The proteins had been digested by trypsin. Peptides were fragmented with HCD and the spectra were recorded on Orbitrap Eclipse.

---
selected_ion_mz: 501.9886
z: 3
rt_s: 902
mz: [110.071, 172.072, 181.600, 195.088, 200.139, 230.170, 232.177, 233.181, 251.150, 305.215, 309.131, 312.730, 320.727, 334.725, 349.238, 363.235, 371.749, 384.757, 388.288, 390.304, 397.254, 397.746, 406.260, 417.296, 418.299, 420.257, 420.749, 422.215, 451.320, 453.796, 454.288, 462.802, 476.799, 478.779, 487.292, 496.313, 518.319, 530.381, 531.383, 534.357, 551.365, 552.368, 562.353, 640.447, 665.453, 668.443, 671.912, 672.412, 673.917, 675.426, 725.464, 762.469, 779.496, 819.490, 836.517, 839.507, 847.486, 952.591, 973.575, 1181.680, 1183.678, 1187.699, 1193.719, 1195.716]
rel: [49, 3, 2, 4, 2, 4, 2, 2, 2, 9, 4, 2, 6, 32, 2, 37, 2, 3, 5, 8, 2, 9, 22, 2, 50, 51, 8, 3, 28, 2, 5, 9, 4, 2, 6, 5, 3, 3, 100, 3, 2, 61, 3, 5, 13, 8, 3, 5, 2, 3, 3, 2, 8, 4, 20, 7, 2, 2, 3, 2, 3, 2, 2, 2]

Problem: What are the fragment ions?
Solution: 110.07 is H immonium, 172.07 is int. GN, 195.09 is int. HG, 251.15 is int. LH, 305.22 is cleaved tag, 309.13 is int. HGN, 334.73 is b3²⁺, 363.24 is b4²⁺, 390.30 is a1, 418.30 is b1, 420.26 is b5²⁺, 422.22 is int. LHGN, 451.32 is y1, 476.80 is b6²⁺, 478.78 is y6-NH3²⁺, 487.29 is y6²⁺, 496.31 is prec-NH3³⁺, 518.32 is b7-H2O²⁺, 531.38 is b2, 534.36 is y2-H2O, 552.37 is y2, 640.45 is a3, 665.45 is y3, 668.44 is b3, 725.46 is b4, 762.47 is y4-NH3, 779.50 is y4, 819.49 is y5-NH3, 836.52 is y5, 839.51 is b5, 952.59 is b6, 973.58 is y6

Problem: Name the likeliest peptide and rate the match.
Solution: [TMTpro]-LLHGNITK[TMTpro], secure

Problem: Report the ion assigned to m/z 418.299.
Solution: The annotation at m/z 418.299 is b1, which stands for the first residue (L), charge 1+.

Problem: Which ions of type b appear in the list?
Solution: b1, b2, b3, b4, b5 and b6.

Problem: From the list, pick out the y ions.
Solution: y1, y2, y3, y4, y5 and y6.

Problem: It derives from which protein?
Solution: Insulin-degrading enzyme (Ide, Q9JHR7), residues 728 to 735.